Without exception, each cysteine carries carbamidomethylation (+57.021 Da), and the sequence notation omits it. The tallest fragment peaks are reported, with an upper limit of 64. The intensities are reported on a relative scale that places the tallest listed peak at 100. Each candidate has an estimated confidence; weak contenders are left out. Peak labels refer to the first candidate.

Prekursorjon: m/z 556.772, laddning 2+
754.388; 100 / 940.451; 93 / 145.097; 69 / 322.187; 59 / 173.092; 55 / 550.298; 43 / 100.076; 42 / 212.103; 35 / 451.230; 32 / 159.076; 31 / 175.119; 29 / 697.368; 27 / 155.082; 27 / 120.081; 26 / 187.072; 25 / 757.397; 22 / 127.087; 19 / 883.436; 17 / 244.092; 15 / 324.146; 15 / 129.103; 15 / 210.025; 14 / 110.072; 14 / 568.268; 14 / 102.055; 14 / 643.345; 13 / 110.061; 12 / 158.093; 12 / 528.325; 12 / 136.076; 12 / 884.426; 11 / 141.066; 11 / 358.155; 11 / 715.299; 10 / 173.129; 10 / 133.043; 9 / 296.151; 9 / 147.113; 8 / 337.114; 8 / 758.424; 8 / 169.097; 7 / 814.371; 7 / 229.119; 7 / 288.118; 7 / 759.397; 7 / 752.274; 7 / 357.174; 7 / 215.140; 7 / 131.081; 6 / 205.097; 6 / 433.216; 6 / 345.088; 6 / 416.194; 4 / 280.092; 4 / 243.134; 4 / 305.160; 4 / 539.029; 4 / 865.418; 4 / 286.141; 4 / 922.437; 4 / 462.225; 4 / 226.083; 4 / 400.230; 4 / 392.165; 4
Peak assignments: y6 = 754.388 | y8 = 940.451 | a2 = 145.097 | y2 = 322.187 | b2 = 173.092 | y4 = 550.298 | b3-H2O = 212.103 | y3 = 451.230 | int. TG = 159.076 | y1 = 175.119 | y5 = 697.368 | b2-H2O = 155.082 | F immonium = 120.081 | int. GE = 187.072 | y7 = 883.436 | int. GEG = 244.092 | E immonium = 102.055 | y1-NH3 = 158.093 | int. TG-H2O = 141.066 | int. VE = 229.119 | int. TGE = 288.118 | int. TG-CO = 131.081 | int. GF = 205.097 | y3-H2O = 433.216 | y2-NH3 = 305.160 | y7-H2O = 865.418 | y8-H2O = 922.437 | int. GEG-H2O = 226.083
Interpretation: ATGEGFVEFR, probability 0.99
PTMs: none
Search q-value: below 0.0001
Organism: Homo sapiens
Precursor neutral mass: 1111.529 Da

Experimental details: Derived from Homo sapiens. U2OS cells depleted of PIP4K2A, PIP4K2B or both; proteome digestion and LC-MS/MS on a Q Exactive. Sample conditions: strain: U2OS; material: cells. The digesting enzyme was trypsin. The measurements were made on Q Exactive.